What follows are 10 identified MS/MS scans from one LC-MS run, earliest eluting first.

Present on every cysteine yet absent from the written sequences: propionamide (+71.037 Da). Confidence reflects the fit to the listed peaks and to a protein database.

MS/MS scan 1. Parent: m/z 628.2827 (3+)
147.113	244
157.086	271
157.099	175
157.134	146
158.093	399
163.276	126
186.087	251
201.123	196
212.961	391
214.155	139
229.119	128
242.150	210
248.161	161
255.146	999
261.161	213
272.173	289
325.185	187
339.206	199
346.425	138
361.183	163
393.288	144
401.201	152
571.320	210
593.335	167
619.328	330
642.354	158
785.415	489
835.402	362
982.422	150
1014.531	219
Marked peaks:
* 147.113 = y1 +K
* 248.161 = y2 +T
* 619.328 = y5 +EEL
* 835.402 = y7 +SE
* 186.087 = b2 +NA
* 158.093 = a2
* 401.201 = internal ATDL
Best hit: NATDLQNSGM[+15.9949]SEEELTK (prob. 90%)
Theoretical neutral mass: 1881.8262 Da | Precursor error: +0.0 ppm | Protein match: Peroxisomal biogenesis factor 19 (PEX19, Q3SZD1) | Observed mass: 1881.826 Da

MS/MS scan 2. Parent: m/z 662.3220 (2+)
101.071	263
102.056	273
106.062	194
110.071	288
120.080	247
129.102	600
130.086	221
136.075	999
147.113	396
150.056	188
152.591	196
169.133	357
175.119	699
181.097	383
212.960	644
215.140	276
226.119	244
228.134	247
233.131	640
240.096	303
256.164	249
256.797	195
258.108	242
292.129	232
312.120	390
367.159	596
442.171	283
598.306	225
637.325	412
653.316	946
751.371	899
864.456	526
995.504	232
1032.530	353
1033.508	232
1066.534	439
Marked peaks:
* 175.119 = y1 +R
* 637.325 = y5
* 751.371 = y6 +N
* 864.456 = y7 +L
* 995.504 = y8 +M
* 1066.534 = y9 +A
* 258.108 = b2 +QE
* 240.096 = b2-18
* 312.120 = b3-17
* 442.171 = b4-18
* 101.071 = a1
* 653.316 = p-18^2
* 228.134 = internal LN
* 102.056 = imm(E)
* 136.075 = imm(Y)
Best hit: QEAMLNYEGLR (prob. 99%)
Theoretical neutral mass: 1322.6289 Da | Precursor error: +0.4 ppm | Protein match: GRIP and coiled-coil domain containing 2 (GCC2, E1BB16) | Observed mass: 1322.629 Da

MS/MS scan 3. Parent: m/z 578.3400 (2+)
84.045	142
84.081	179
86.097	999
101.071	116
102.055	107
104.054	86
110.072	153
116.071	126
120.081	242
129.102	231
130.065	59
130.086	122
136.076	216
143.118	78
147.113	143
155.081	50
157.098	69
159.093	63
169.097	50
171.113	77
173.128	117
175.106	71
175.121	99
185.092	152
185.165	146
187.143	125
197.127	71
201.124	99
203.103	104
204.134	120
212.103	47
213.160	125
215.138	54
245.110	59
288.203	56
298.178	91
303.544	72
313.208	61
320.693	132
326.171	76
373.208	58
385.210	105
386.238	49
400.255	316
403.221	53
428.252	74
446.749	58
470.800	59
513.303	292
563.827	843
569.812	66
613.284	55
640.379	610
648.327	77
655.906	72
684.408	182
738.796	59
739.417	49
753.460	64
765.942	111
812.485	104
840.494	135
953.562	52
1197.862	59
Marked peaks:
* 175.121 = y1 +R
* 288.203 = y2 +I
* 640.379 = y6
* 320.693 = y6^2
* 753.460 = y7 +L
* 840.494 = y8 +S
* 203.103 = b2 +TT
* 403.221 = b4 +LS
* 185.092 = b2-18
* 298.178 = b3-18
* 385.210 = b4-18
* 175.106 = a2
* 86.097 = imm(L/I)
Best hit: TTLSLPPSAIR (prob. 99%)
Theoretical neutral mass: 1154.6659 Da | Precursor error: -0.4 ppm | Protein match: Phospholipid phosphatase 3 (PLPP3, Q3SZE3) | Observed mass: 1154.665 Da

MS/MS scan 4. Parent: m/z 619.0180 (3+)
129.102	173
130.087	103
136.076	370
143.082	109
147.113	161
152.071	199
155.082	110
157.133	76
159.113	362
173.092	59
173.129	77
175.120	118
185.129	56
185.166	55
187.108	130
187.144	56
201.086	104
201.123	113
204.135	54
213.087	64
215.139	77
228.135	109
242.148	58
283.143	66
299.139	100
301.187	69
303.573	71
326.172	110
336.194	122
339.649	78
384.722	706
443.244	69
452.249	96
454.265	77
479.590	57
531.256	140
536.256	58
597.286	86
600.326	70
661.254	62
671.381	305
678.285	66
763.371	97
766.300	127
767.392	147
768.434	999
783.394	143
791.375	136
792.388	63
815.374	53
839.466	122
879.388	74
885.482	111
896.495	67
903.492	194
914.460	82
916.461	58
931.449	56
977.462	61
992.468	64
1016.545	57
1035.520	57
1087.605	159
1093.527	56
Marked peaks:
* 175.120 = y1 +R
* 671.381 = y6
* 336.194 = y6^2
* 768.434 = y7 +P
* 384.722 = y7^2
* 839.466 = y8 +A
* 454.265 = b4
* 903.492 = b9
* 452.249 = b9^2
* 1087.605 = b11 +LA
* 885.482 = b9-18
* 443.244 = b9-18^2
* 326.172 = internal PDL
Best hit: KPDLPPPGTLAPPTLQGR (prob. 90%)
Theoretical neutral mass: 1854.0363 Da | Precursor error: -2.2 ppm | Observed mass: 1854.032 Da

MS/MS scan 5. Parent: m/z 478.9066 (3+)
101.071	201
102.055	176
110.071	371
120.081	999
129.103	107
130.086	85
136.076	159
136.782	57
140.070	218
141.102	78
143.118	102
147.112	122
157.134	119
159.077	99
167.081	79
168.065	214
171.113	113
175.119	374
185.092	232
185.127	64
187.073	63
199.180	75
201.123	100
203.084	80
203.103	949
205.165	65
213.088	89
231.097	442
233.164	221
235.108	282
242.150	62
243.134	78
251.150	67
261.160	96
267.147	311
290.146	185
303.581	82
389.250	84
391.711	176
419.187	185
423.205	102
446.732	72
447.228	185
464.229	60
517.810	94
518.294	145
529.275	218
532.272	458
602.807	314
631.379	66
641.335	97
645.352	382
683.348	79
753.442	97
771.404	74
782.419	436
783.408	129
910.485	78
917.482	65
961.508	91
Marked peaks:
* 175.119 = y1 +R
* 290.146 = y2 +D
* 419.187 = y3 +E
* 532.272 = y4 +I
* 645.352 = y5 +L
* 782.419 = y6 +H
* 391.711 = y6^2
* 529.275 = y8^2 +FQ
* 602.807 = y9^2 +F
* 231.097 = b2 +TE
* 446.732 = y7-18^2
* 447.228 = y7-17^2
* 213.088 = b2-18
* 203.103 = a2
* 243.134 = internal IE
* 251.150 = internal HL
* 423.205 = internal FFQ
* 101.071 = imm(Q)
* 102.055 = imm(E)
* 110.071 = imm(H)
* 120.081 = imm(F)
Best hit: TEFFQHLIEDR (prob. 99%)
Theoretical neutral mass: 1433.6939 Da | Precursor error: +2.8 ppm | Protein match: SEC24 homolog B, COPII coat complex component (SEC24B, E1BPR4) | Observed mass: 1433.698 Da

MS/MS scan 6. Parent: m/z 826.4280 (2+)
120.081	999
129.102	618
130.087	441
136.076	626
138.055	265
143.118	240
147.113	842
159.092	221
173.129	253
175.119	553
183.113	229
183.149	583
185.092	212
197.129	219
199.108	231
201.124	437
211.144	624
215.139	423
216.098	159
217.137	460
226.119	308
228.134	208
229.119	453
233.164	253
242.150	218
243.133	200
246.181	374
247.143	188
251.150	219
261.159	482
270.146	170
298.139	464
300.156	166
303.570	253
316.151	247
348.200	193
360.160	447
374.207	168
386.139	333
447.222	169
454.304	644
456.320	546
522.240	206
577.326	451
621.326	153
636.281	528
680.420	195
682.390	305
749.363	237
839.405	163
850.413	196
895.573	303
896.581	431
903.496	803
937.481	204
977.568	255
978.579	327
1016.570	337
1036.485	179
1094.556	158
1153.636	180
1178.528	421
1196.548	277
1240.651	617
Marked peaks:
* 147.113 = y1 +K
* 246.181 = y2 +V
* 456.320 = y4 +PL
* 903.496 = y9
* 1016.570 = y10 +I
* 1153.636 = y11 +H
* 577.326 = y11^2
* 682.390 = y13^2 +PI
* 386.139 = b3 +[+42.0106]-MDP
* 636.281 = b5 +IH
* 749.363 = b6 +I
* 1196.548 = b11
* 129.102 = y1-18
* 130.087 = y1-17
* 1178.528 = b11-18
Best hit: [+42.0106]-MDPIHISMASAPLVK (prob. 99%)
Theoretical neutral mass: 1650.8473 Da | Precursor error: -3.6 ppm | Protein match: KCNJ15 protein (KCNJ15, A5PJL2) | Observed mass: 1650.841 Da

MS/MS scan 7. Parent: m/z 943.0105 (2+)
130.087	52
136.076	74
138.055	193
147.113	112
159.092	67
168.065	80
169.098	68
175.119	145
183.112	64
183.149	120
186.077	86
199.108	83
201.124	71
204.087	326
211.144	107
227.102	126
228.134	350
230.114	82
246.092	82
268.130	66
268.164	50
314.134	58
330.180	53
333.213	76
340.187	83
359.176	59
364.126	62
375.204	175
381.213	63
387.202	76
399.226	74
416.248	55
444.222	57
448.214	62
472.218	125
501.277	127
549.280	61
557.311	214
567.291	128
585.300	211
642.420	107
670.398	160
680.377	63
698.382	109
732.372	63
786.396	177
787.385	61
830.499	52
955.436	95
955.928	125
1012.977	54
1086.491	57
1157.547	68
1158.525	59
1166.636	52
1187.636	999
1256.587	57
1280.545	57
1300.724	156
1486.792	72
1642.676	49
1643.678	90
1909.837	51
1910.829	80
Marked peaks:
* 147.113 = y1 +K
* 333.213 = y3 +SV
* 642.420 = y6 +PVI
* 830.499 = y8 +TS
* 1187.636 = y11 +PEM
* 1300.724 = y12 +L
* 1486.792 = y13 +W
* 211.144 = b2 +LP
* 399.226 = b4 +TS
* 585.300 = b5 +W
* 698.382 = b6 +L
* 130.087 = y1-17
* 381.213 = b4-18
* 567.291 = b5-18
* 680.377 = b6-18
* 183.149 = a2
* 557.311 = a5
* 340.187 = internal LPE
* 387.202 = internal SWL
* 472.218 = internal PTSW
* 159.092 = imm(W)
Best hit: LPTSWLPEMTSPVISVK (prob. 99%)
Theoretical neutral mass: 1884.0067 Da | Precursor error: -0.1 ppm | Protein match: Coxsackievirus and adenovirus receptor homolog (CXADR, Q8WMV3) | Observed mass: 1884.006 Da

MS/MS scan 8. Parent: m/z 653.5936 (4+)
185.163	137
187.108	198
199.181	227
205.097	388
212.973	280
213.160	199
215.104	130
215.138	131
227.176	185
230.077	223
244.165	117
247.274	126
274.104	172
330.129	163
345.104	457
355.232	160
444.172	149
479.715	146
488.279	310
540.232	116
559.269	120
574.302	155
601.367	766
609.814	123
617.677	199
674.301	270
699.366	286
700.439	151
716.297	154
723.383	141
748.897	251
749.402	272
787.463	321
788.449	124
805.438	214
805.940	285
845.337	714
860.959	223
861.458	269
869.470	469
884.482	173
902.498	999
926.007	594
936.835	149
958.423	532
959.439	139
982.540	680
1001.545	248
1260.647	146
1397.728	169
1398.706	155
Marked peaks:
* 1260.647 = y10
* 1397.728 = y11 +H
* 699.366 = y11^2
* 748.897 = y12^2 +V
* 805.438 = y13^2 +L
* 869.470 = y14^2 +Q
* 926.007 = y15^2 +L
* 617.677 = y15^3
* 982.540 = y16^2 +L
* 205.097 = b2 +GF
* 860.959 = y14-17^2
* 330.129 = internal DDV
* 345.104 = internal NDD
* 355.232 = internal LLQ
* 444.172 = internal NDDV
* 749.402 = y12^2 isotope
* 805.940 = y13^2 isotope
* 861.458 = y14-17^2 isotope
Best hit: GFNDDVLLQLVHFLLNRPEEDK (prob. 90%)
Theoretical neutral mass: 2610.3442 Da | Precursor error: +0.4 ppm | Protein match: Large ribosomal subunit protein mL65 (MRPS30, P82924) | Observed mass: 2610.345 Da

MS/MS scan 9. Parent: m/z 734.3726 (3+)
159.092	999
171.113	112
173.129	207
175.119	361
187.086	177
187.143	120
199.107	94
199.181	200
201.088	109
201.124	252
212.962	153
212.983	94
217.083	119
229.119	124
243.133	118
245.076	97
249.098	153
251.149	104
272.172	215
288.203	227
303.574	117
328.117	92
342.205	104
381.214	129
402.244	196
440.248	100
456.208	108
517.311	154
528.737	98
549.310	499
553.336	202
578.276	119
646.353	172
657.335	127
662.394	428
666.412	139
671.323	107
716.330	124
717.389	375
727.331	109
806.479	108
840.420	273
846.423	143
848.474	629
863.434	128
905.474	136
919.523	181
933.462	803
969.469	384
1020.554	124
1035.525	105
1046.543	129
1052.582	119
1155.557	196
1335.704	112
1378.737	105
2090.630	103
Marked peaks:
* 175.119 = y1 +R
* 288.203 = y2 +L
* 517.311 = y4 +QT
* 646.353 = y5 +E
* 717.389 = y6 +A
* 846.423 = y7 +E
* 933.462 = y8 +S
* 1046.543 = y9 +L
* 217.083 = b2 +DT
* 727.331 = b6
* 840.420 = b7 +L
* 969.469 = b8 +E
* 1155.557 = b9 +W
* 578.276 = b9^2
* 905.474 = b8-64
* 173.129 = internal LS-28
* 201.088 = internal EA
* 201.124 = internal LS
* 243.133 = internal LE
* 251.149 = internal IH
* 159.092 = imm(W)
Best hit: DTIHM[+15.9949]LLEWLSEAEQTLR (prob. 90%)
Theoretical neutral mass: 2200.0834 Da | Precursor error: +5.7 ppm | Protein match: Microtubule actin crosslinking factor 1 (MACF1, A0AAA9T0L5) | Observed mass: 2200.096 Da
Likely co-fragmented peptide: APTAVLLSALDETAWLFNLR (3+, m/z 734.40): y3 402.244, b5 440.248, y4 549.310, b6 553.336, y5 662.394, y6 848.474

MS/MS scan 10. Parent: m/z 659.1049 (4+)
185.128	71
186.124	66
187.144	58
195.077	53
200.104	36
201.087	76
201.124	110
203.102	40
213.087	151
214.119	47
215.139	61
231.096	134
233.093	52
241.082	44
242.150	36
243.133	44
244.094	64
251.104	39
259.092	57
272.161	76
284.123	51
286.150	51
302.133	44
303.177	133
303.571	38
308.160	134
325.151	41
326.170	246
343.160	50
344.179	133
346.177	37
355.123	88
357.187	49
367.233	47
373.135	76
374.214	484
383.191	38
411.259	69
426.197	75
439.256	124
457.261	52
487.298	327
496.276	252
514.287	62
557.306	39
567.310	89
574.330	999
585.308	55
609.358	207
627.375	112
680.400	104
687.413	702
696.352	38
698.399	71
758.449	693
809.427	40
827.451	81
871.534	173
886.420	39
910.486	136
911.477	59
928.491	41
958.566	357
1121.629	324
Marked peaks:
* 303.177 = y2 +QR
* 374.214 = y3 +A
* 487.298 = y4 +L
* 574.330 = y5 +S
* 687.413 = y6 +L
* 758.449 = y7 +A
* 871.534 = y8 +I
* 958.566 = y9 +S
* 1121.629 = y10 +Y
* 231.096 = b2 +ET
* 344.179 = b3 +I
* 457.261 = b4 +L
* 514.287 = b5 +G
* 627.375 = b6 +L
* 698.399 = b7 +A
* 827.451 = b8 +E
* 928.491 = b9 +T
* 286.150 = y2-17
* 357.187 = y3-17
* 557.306 = y5-17
* 213.087 = b2-18
* 326.170 = b3-18
* 439.256 = b4-18
* 496.276 = b5-18
* 609.358 = b6-18
* 680.400 = b7-18
* 910.486 = b9-18
* 203.102 = a2
* 185.128 = internal LA
* 186.124 = internal NV-28
* 187.144 = internal TI-28
* 200.104 = internal AQ
* 201.087 = internal AE
* 201.124 = internal SI
* 214.119 = internal NV
* 215.139 = internal TI
* 233.093 = internal YS-18
* 241.082 = internal EE-18
* 242.150 = internal GLA
* 243.133 = internal LE
* 244.094 = internal EN
* 251.104 = internal YS
* 259.092 = internal EE
* 272.161 = internal SIA
* 284.123 = internal AET-18
* 302.133 = internal AET
* 325.151 = internal ENV-18
* 343.160 = internal ENV
* 355.123 = internal EEN-18
* 373.135 = internal EEN
Best hit: ETILGLAETLEENVYSIALSLAQR (prob. 99%)
Theoretical neutral mass: 2632.3960 Da | Precursor error: -2.1 ppm | Protein match: NBAS subunit of NRZ tethering complex (NBAS, A0A3Q1MF39) | Observed mass: 2632.390 Da

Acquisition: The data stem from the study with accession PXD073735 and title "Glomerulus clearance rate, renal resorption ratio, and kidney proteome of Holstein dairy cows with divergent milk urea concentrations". organism=Bos taurus. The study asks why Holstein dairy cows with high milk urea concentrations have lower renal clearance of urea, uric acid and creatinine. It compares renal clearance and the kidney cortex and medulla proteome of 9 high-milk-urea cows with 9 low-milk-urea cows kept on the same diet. Cleavage enzyme: trypsin. Mass spectrometer used: Q Exactive HF.